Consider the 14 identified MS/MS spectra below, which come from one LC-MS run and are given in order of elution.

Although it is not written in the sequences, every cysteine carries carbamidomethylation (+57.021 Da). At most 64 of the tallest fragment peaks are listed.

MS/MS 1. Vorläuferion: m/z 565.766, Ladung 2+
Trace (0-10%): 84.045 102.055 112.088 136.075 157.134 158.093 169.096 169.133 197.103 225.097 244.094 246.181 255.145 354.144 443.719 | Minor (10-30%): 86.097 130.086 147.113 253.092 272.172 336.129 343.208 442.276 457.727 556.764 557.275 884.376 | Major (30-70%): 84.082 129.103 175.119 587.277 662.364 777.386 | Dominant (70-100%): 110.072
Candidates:
#1 ESHDGYVAPR (confident, 99%)
Calculated monoisotopic mass: 1129.5152 Da
Intensity explained: 66%
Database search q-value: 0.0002
Taxon: Myxococcus xanthus
Observed mass: 1129.517 Da
Peak assignments: 175.12 = y1+; 272.17 = y2+; 343.21 = y3+; 442.28 = y4+; 662.36 = y6+; 777.39 = y7+; 457.73 = y8++; 354.14 = b3+; 158.09 = y1-NH3+; 255.15 = y2-NH3+; 336.13 = b3-H2O+; 102.06 = a1+; 556.76 = p-H2O++; 169.10 = internal AP; 197.10 = internal SH-CO; 225.10 = internal SH; 253.09 = internal HD; 84.05 = Imm-E-H2O; 110.07 = Imm-H; 112.09 = Imm-R-NH3; 136.08 = Imm-Y

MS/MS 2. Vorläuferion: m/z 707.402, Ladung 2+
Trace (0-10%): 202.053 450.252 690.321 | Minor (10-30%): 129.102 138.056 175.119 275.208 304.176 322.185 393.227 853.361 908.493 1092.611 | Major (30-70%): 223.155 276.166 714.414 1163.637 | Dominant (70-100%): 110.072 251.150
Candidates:
#1 HLAAIGHPVAGDKK (probable, 90%)
Calculated monoisotopic mass: 1412.7888 Da
Intensity explained: 74%
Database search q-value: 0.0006
Taxon: Myxococcus xanthus
Observed mass: 1412.789 Da
Peak assignments: 275.21 = y2+; 714.41 = y7+; 908.49 = y9+; 1092.61 = y11+; 1163.64 = y12+; 251.15 = b2+; 322.19 = b3+; 393.23 = b4+; 129.10 = y1-H2O+; 304.18 = b3-H2O+; 223.16 = a2+; 110.07 = Imm-H

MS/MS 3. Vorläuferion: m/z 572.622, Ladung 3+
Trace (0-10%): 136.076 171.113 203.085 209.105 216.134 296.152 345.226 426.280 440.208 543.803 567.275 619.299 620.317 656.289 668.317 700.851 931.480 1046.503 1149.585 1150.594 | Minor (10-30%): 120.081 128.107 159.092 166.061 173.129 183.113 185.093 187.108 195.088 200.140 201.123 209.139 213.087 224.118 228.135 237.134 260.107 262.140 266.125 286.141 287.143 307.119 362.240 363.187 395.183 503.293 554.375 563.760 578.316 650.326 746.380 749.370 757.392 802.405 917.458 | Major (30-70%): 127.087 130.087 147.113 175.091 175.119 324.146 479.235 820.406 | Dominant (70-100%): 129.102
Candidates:
#1 AMGAHVTVFSHTDSKK (confident, 99%)
Calculated monoisotopic mass: 1714.8461 Da
Intensity explained: 35%
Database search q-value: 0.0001
Taxon: Myxococcus xanthus
Observed mass: 1714.844 Da
Peak assignments: 147.11 = y1+; 362.24 = y3+; 578.32 = y5+; 802.41 = y7+; 1149.59 = y10+; 757.39 = y14++; 203.09 = b2+; 260.11 = b3+; 567.28 = b6+; 668.32 = b7+; 129.10 = y1-H2O+; 130.09 = y1-NH3+; 749.37 = b8-H2O+; 175.09 = a2+; 266.13 = internal GAH; 120.08 = Imm-F; 1150.59 = y10+ iso1

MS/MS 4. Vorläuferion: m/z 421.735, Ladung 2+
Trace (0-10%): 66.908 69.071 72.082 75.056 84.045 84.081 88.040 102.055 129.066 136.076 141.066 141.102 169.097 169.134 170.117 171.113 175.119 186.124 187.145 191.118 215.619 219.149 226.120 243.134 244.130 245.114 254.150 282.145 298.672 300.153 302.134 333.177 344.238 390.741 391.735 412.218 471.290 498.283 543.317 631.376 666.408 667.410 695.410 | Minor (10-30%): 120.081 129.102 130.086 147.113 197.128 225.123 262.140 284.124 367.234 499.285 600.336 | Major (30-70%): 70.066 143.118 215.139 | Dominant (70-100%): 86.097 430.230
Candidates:
#1 ELGIPADK (confident, 99%)
Calculated monoisotopic mass: 841.4545 Da
Intensity explained: 76%
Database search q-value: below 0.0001
Taxon: Myxococcus xanthus
Observed mass: 841.455 Da
Peak assignments: 147.11 = y1+; 262.14 = y2+; 333.18 = y3+; 430.23 = y4+; 215.62 = y4++; 543.32 = y5+; 600.34 = y6+; 243.13 = b2+; 300.15 = b3+; 129.10 = y1-H2O+; 130.09 = y1-NH3+; 244.13 = y2-H2O+; 245.11 = y2-NH3+; 412.22 = y4-H2O+; 695.41 = y7-H2O+; 225.12 = b2-H2O+; 282.15 = b3-H2O+; 102.06 = a1+; 215.14 = a2+; 141.10 = internal PA-CO; 143.12 = internal LG-CO; 169.10 = internal PA; 171.11 = internal LG; 284.12 = internal PAD; 70.07 = Imm-P; 84.05 = Imm-E-H2O; 84.08 = Imm-K-NH3; 86.10 = Imm-L/I; 88.04 = Imm-D

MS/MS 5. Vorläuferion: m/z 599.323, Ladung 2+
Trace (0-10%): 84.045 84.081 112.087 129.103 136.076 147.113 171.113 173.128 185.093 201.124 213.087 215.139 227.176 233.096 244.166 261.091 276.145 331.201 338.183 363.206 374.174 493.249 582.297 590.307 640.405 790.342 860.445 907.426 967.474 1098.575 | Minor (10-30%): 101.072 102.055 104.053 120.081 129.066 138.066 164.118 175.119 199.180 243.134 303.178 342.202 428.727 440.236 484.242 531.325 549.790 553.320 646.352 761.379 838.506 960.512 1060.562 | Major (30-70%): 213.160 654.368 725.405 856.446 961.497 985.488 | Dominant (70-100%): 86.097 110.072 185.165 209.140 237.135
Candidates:
#1 VLEMATLHGAR (confident, 99%)
Calculated monoisotopic mass: 1196.6336 Da
Intensity explained: 62%
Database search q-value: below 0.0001
Taxon: Myxococcus xanthus
Observed mass: 1196.631 Da
Peak assignments: 175.12 = y1+; 303.18 = y3+; 440.24 = y4+; 553.32 = y5+; 654.37 = y6+; 725.41 = y7+; 363.21 = y7++; 856.45 = y8+; 428.73 = y8++; 985.49 = y9+; 493.25 = y9++; 1098.58 = y10+; 549.79 = y10++; 213.16 = b2+; 342.20 = b3+; 967.47 = y9-H2O+; 484.24 = y9-H2O++; 185.17 = a2+; 101.07 = internal GA-CO; 129.07 = internal GA; 215.14 = internal TL; 233.10 = internal EM-CO; 243.13 = internal LE; 261.09 = internal EM; 374.17 = internal LEM; 84.05 = Imm-E-H2O; 86.10 = Imm-L/I; 102.06 = Imm-E; 104.05 = Imm-M; 110.07 = Imm-H; 112.09 = Imm-R-NH3

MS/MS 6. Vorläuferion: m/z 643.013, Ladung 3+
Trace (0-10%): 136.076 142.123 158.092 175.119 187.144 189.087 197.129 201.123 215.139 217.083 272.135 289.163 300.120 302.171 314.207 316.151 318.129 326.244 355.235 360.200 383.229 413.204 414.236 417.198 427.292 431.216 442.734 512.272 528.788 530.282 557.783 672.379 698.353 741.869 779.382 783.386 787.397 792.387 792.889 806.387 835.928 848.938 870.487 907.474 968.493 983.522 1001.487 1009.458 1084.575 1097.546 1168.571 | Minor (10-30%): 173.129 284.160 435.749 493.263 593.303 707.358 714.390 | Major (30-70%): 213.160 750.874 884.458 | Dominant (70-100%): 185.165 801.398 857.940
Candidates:
#1 LVITSEVAEDRPGTVAGGR (confident, 99%)
Calculated monoisotopic mass: 1926.0171 Da
Intensity explained: 86%
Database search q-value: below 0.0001
Taxon: Myxococcus xanthus
Observed mass: 1926.017 Da
Peak assignments: 175.12 = y1+; 289.16 = y3+; 360.20 = y4+; 714.39 = y8+; 870.49 = y9+; 435.75 = y9++; 493.26 = y10++; 557.78 = y11++; 593.30 = y12++; 707.36 = y14++; 750.87 = y15++; 801.40 = y16++; 857.94 = y17++; 907.47 = y18++; 213.16 = b2+; 326.24 = b3+; 427.29 = b4+; 158.09 = y1-NH3+; 272.14 = y3-NH3+; 968.49 = y10-NH3+; 1168.57 = y12-NH3+; 698.35 = y14-H2O++; 741.87 = y15-H2O++; 792.39 = y16-H2O++; 792.89 = y16-NH3++; 848.94 = y17-H2O++; 185.17 = a2+; 173.13 = internal TV-CO; 187.14 = internal IT-CO; 189.09 = internal TS; 197.13 = internal IT-H2O; 201.12 = internal TV; 215.14 = internal IT; 217.08 = internal SE; 284.16 = internal ITS-H2O; 300.12 = internal TSE-H2O; 302.17 = internal ITS; 314.21 = internal VIT; 316.15 = internal SEV; 318.13 = internal TSE; 417.20 = internal TSEV; 431.22 = internal ITSE

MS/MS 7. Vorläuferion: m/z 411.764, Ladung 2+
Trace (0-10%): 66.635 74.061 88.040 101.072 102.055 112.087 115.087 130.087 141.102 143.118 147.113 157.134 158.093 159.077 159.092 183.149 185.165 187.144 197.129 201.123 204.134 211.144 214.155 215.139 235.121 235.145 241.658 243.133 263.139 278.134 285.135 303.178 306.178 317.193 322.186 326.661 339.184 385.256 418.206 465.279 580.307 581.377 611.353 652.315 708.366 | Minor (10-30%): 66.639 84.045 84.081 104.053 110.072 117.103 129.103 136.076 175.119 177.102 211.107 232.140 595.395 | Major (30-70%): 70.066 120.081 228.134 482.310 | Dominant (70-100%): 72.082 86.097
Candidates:
#1 VQLPPLR (probable, 95%)
Calculated monoisotopic mass: 821.5123 Da
Intensity explained: 53%
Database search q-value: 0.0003
Observed mass: 821.513 Da
Peak assignments: 175.12 = y1+; 385.26 = y3+; 482.31 = y4+; 241.66 = y4++; 595.40 = y5+; 228.13 = b2+; 158.09 = y1-NH3+; 465.28 = y4-NH3+; 211.11 = b2-NH3+; 183.15 = internal LP-CO; 211.14 = internal LP; 70.07 = Imm-P; 72.08 = Imm-V; 84.05 = Imm-Q-NH3; 86.10 = Imm-L/I; 101.07 = Imm-Q; 112.09 = Imm-R-NH3

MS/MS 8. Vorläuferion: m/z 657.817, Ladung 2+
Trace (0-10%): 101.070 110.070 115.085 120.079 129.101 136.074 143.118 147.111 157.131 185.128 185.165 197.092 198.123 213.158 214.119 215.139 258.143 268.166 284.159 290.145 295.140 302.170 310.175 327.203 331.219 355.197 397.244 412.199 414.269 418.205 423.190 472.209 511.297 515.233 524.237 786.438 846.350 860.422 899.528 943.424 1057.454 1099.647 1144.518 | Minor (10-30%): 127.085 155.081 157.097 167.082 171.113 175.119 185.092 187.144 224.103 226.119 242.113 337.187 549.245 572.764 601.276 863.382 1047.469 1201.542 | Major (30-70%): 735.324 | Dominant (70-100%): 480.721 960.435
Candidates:
#1 IGPSPQWMQDR (confident, 99%)
Calculated monoisotopic mass: 1313.6187 Da
Intensity explained: 84%
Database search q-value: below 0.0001
Taxon: Myxococcus xanthus
Observed mass: 1313.619 Da
Peak assignments: 175.12 = y1+; 290.15 = y2+; 418.21 = y3+; 549.25 = y4+; 735.32 = y5+; 863.38 = y6+; 960.44 = y7+; 480.72 = y7++; 1047.47 = y8+; 524.24 = y8++; 1144.52 = y9+; 572.76 = y9++; 1201.54 = y10+; 601.28 = y10++; 171.11 = b2+; 268.17 = b3+; 355.20 = b4+; 846.35 = y6-NH3+; 423.19 = y6-H2O++; 472.21 = y7-NH3++; 515.23 = y8-H2O++; 337.19 = b4-H2O+; 143.12 = a2+; 327.20 = a4+; 127.09 = internal GP-CO; 155.08 = internal GP; 157.10 = internal PS-CO; 167.08 = internal PS-H2O; 185.09 = internal PS; 198.12 = internal PQ-CO; 224.10 = internal GPS-H2O; 226.12 = internal PQ; 242.11 = internal GPS; 412.20 = internal PQW; 101.07 = Imm-Q

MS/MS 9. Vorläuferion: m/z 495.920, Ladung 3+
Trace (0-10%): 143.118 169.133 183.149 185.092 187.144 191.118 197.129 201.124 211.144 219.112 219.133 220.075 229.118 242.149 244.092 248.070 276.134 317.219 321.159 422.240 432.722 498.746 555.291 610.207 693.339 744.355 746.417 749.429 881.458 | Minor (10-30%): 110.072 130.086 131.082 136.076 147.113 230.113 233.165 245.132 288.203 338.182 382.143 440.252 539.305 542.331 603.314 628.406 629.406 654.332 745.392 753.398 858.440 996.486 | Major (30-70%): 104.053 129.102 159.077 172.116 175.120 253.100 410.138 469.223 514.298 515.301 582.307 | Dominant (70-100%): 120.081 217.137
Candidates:
#1 TGAFLDQVDNHLR (confident, 99%)
Calculated monoisotopic mass: 1484.7372 Da
Intensity explained: 27%
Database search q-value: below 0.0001
Taxon: Myxococcus xanthus
Observed mass: 1484.738 Da
Peak assignments: 175.12 = y1+; 288.20 = y2+; 539.31 = y4+; 654.33 = y5+; 753.40 = y6+; 881.46 = y7+; 996.49 = y8+; 498.75 = y8++; 555.29 = y9++; 159.08 = b2+; 230.11 = b3+; 432.72 = y7-NH3++; 131.08 = a2+; 276.13 = internal GAF; 110.07 = Imm-H; 120.08 = Imm-F

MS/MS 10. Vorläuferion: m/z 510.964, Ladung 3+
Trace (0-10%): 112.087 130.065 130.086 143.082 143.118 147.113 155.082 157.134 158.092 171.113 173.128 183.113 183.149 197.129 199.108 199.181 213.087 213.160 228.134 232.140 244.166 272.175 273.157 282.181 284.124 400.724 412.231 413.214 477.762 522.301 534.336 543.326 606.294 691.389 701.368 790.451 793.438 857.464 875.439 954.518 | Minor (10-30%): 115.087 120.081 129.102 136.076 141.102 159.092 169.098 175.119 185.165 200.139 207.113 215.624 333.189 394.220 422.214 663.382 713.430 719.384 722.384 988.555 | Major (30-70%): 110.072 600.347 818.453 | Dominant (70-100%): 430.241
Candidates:
#1 AAAAHPSLVLGLPTGR (confident, 99%)
Calculated monoisotopic mass: 1529.8678 Da
Intensity explained: 65%
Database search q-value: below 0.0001
Taxon: Myxococcus xanthus
Observed mass: 1529.870 Da
Peak assignments: 175.12 = y1+; 232.14 = y2+; 333.19 = y3+; 430.24 = y4+; 215.62 = y4++; 543.33 = y5+; 600.35 = y6+; 713.43 = y7+; 143.08 = b2+; 422.21 = b5+; 606.29 = b7+; 719.38 = b8+; 818.45 = b9+; 988.56 = b11+; 158.09 = y1-NH3+; 412.23 = y4-H2O+; 413.21 = y4-NH3+; 207.11 = y4-NH3++; 701.37 = b8-H2O+; 400.72 = b9-H2O++; 115.09 = a2+; 394.22 = a5+; 691.39 = a8+; 143.12 = internal LG-CO; 171.11 = internal LG; 185.17 = internal LV-CO; 199.11 = internal PT; 213.16 = internal LV; 110.07 = Imm-H; 112.09 = Imm-R-NH3

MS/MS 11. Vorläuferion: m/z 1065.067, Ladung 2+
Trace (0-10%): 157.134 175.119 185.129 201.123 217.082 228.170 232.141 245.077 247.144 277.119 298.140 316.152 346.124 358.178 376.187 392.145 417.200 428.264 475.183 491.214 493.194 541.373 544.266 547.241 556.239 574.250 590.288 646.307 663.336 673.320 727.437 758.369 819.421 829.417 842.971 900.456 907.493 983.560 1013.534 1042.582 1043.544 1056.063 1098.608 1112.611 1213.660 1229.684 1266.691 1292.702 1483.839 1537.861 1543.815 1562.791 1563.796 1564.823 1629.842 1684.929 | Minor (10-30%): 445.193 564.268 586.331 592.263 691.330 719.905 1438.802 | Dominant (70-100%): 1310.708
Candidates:
#1 VTDEFVKPTVLAAGDGTPVGR (confident, 99%)
Calculated monoisotopic mass: 2128.1164 Da
Intensity explained: 90%
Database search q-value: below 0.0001
Taxon: Myxococcus xanthus
Observed mass: 2128.119 Da
Peak assignments: 175.12 = y1+; 232.14 = y2+; 428.26 = y4+; 586.33 = y6+; 758.37 = y8+; 829.42 = y9+; 900.46 = y10+; 1013.53 = y11+; 1112.61 = y12+; 1213.66 = y13+; 1310.71 = y14+; 1438.80 = y15+; 719.91 = y15++; 1537.86 = y16+; 1684.93 = y17+; 842.97 = y17++; 907.49 = y18++; 201.12 = b2+; 316.15 = b3+; 445.19 = b4+; 592.26 = b5+; 691.33 = b6+; 819.42 = b7+; 1229.68 = b11+; 1543.82 = b15+; 1292.70 = y14-H2O+; 298.14 = b3-H2O+; 574.25 = b5-H2O+; 673.32 = b6-H2O+; 417.20 = a4+; 564.27 = a5+; 663.34 = a6+; 1056.06 = p-H2O++; 157.13 = internal LA-CO; 185.13 = internal LA; 217.08 = internal TD; 228.17 = internal VK; 245.08 = internal DE; 247.14 = internal FV; 277.12 = internal EF; 346.12 = internal TDE; 358.18 = internal EFV-H2O; 376.19 = internal EFV; 392.15 = internal DEF; 491.21 = internal DEFV; 493.19 = internal TDEF

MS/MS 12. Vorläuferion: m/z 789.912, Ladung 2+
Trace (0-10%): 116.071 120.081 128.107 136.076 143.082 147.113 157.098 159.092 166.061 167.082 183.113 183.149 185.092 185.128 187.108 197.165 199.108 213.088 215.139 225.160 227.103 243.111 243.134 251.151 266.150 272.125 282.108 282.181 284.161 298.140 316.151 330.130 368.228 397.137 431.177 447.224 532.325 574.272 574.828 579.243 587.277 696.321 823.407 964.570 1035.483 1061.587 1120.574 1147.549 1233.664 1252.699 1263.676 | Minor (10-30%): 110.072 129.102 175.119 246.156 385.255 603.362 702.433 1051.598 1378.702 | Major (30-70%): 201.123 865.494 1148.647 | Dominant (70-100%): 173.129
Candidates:
#1 TVDDPSVYVAFPLR (confident, 99%)
Calculated monoisotopic mass: 1577.8090 Da
Intensity explained: 79%
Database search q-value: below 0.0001
Taxon: Myxococcus xanthus
Observed mass: 1577.809 Da
Peak assignments: 175.12 = y1+; 385.26 = y3+; 532.33 = y4+; 603.36 = y5+; 702.43 = y6+; 865.49 = y7+; 964.57 = y8+; 1051.60 = y9+; 1148.65 = y10+; 574.83 = y10++; 1263.68 = y11+; 1378.70 = y12+; 201.12 = b2+; 316.15 = b3+; 431.18 = b4+; 368.23 = y3-NH3+; 183.11 = b2-H2O+; 298.14 = b3-H2O+; 696.32 = b7-H2O+; 173.13 = a2+; 157.10 = internal PS-CO; 167.08 = internal PS-H2O; 185.09 = internal PS; 187.11 = internal SV; 213.09 = internal DP; 266.15 = internal PSV-H2O; 284.16 = internal PSV; 330.13 = internal VDD; 447.22 = internal PSVY; 120.08 = Imm-F; 136.08 = Imm-Y

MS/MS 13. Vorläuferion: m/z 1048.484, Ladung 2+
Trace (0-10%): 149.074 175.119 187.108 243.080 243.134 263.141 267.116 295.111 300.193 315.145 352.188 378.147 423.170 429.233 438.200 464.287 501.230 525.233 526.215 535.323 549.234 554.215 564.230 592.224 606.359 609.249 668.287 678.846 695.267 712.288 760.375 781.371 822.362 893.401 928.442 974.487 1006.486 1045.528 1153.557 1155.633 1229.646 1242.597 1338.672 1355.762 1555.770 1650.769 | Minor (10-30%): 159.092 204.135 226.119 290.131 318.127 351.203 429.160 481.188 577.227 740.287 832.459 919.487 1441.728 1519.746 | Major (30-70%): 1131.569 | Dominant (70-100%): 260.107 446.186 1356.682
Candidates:
#1 MQWMYPQPDSPEAALFGK (confident, 99%)
Calculated monoisotopic mass: 2094.9543 Da
Intensity explained: 77%
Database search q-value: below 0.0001
Taxon: Myxococcus xanthus
Observed mass: 2094.953 Da
Peak assignments: 204.14 = y2+; 351.20 = y3+; 464.29 = y4+; 535.32 = y5+; 606.36 = y6+; 832.46 = y8+; 919.49 = y9+; 1131.57 = y11+; 1356.68 = y13+; 678.85 = y13++; 1519.75 = y14+; 760.38 = y14++; 1650.77 = y15+; 260.11 = b2+; 446.19 = b3+; 577.23 = b4+; 740.29 = b5+; 187.11 = y2-NH3+; 1242.60 = y12-NH3+; 1338.67 = y13-H2O+; 243.08 = b2-NH3+; 429.16 = b3-NH3+; 549.23 = a4+; 226.12 = internal PQ; 267.12 = internal MY-CO; 290.13 = internal WM-CO; 295.11 = internal MY; 315.15 = internal QW; 318.13 = internal WM; 438.20 = internal PQPD; 481.19 = internal WMY; 525.23 = internal PQPDS; 526.22 = internal PDSPE; 609.25 = internal QWMY; 159.09 = Imm-W

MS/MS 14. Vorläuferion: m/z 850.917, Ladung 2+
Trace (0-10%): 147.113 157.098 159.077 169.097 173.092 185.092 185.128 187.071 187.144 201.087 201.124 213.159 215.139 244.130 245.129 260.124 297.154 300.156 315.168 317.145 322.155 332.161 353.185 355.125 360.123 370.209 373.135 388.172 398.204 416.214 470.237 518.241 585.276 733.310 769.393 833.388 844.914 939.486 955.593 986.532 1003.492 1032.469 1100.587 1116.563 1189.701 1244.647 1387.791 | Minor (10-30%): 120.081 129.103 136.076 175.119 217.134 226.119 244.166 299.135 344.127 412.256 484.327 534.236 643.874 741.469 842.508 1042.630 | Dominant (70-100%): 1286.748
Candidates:
#1 DPMIQLAVALDPDM[Oxidation]R (probable, 90%)
Calculated monoisotopic mass: 1699.8273 Da
Intensity explained: 17%
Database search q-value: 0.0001
Taxon: Myxococcus xanthus
Observed mass: 1699.819 Da
Peak assignments: 175.12 = y1+; 322.16 = y2+; 534.24 = y4+; 833.39 = y7+; 1003.49 = y9+; 1116.56 = y10+; 1244.65 = y11+; 344.13 = b3+; 585.28 = b5+; 769.39 = b7+; 939.49 = b9+; 470.24 = y4-CH4SO+; 185.09 = a2+
Probable co-eluting peptide: GVSATPFSLTGSLPLVR/2 at m/z 851.48, with 157.10 = b2+; 244.13 = b3+; 315.17 = b4+; 416.21 = b5+; 484.33 = y4+; 741.47 = y7+; 842.51 = y8+; 955.59 = y9+; 1042.63 = y10+; 1189.70 = y11+; 1286.75 = y12+; 1387.79 = y13+

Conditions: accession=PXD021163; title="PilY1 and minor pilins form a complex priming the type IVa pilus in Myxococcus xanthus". The material is from Myxococcus xanthus DK 1622. The sample: strain: DK1622 derivative. Digestion: trypsin. Spectra were acquired on Q Exactive.